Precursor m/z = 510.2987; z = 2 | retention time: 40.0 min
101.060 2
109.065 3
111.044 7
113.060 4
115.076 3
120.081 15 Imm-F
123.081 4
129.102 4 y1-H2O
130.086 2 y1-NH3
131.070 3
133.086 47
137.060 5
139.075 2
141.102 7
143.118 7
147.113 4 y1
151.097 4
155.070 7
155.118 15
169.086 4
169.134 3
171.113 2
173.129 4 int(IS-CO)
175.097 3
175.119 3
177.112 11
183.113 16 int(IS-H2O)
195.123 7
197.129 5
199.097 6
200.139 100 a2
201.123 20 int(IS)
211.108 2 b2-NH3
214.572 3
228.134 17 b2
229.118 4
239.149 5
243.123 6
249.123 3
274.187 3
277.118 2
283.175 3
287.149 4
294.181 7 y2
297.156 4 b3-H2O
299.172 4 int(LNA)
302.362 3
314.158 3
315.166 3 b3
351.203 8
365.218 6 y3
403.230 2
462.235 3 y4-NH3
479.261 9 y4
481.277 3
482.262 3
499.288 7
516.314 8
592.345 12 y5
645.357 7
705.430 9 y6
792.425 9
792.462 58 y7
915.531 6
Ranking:
- NISLLNAFK (99%)
Mods: none
Precursor mass error: +1.7 ppm
Matched intensity: 54%
Bonds covered: 7 of 8
Protein match: Cell division protein FtsZ (ftsZ, A0A2S6EV62)
Location: 178-186
Organism: Legionella pneumophila
Order not fixed by the main ion series: N1-I2

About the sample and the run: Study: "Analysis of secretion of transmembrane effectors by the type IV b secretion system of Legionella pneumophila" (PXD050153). The sample was sourced from Legionella pneumophila. The proteins were cleaved with trypsin. MS/MS on Q Exactive, fragmentation by HCD.